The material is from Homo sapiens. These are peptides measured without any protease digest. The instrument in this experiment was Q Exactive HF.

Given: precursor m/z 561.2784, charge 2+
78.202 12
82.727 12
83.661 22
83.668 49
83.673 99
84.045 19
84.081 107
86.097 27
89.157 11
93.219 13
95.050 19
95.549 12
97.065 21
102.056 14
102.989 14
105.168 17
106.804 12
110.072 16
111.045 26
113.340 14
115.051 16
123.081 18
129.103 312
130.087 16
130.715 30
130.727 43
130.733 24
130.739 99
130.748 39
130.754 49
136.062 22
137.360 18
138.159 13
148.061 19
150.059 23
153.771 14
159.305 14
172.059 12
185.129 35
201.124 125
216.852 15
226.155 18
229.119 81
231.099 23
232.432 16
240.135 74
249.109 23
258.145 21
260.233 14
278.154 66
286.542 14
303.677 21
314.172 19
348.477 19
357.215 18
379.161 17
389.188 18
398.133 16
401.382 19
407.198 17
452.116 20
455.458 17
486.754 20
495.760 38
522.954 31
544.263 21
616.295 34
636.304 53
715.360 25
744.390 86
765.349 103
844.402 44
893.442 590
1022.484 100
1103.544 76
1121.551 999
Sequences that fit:
- VEKETQEKM (99%)
Chemical formula: C46H80N12O18S; Precursor mass error: -1.0 ppm; Matched intensity: 57%; Cleavages seen: 7 of 8; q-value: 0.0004; Organism: Homo sapiens; Neutral mass: 1120.542 Da
Identified fragments: y1 (150.059), y2 (278.154), y3 (407.198), y5 (636.304), y6 (765.349), y7 (893.442), y8 (1022.484), b2 (229.119), b3 (357.215), b6 (715.360), b7 (844.402), b8(2+) (486.754), y3-18 (389.188), a2 (201.124), precursor (1121.551), imm E-18 (84.045), imm K-17 (84.081), imm E (102.056)